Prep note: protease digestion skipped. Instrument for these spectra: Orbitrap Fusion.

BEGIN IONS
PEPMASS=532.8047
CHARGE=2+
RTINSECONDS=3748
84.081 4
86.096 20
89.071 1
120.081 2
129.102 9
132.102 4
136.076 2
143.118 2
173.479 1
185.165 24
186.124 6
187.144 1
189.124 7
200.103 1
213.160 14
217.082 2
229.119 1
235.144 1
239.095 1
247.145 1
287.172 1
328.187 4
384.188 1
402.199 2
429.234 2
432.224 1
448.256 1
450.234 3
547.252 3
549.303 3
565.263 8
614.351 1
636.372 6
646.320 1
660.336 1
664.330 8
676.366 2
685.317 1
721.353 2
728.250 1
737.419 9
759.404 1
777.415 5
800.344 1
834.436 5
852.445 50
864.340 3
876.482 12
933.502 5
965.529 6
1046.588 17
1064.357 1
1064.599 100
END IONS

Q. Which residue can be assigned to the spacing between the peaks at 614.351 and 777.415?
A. The interval measures 163.064 and matches tyrosine (Y), residue mass 163.063.

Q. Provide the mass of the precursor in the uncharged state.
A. 1063.595 Da, which is the difference m/z − 1.00728 multiplied by 2.

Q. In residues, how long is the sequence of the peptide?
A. 10 residues in total.

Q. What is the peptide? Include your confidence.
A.
- VLDTGKYVGL	high, 99%

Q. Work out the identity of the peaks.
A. y1 (132.10), y2 (189.12), y6 (636.37), y7 (737.42), y8 (852.45), y9 (965.53), b2 (213.16), b3 (328.19), b4 (429.23), b6 (614.35), b7 (777.42), b8 (876.48), b9 (933.50), y8-H2O (834.44), b7-H2O (759.40), a2 (185.17), precursor (1064.60), int(GK) (186.12), int(DT) (217.08), int(LD) (229.12), int(TGK) (287.17), int(DTGK) (402.20), int(GKYV) (448.26), int(TGKY) (450.23), K-NH3 immonium (84.08), L/I immonium (86.10), Y immonium (136.08)

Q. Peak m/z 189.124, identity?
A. m/z: 189.124 | Ion: y2 | Description: the last 2 residues (GL), charge 1+

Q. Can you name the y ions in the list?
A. y1, y2, y6, y7, y8 and y9.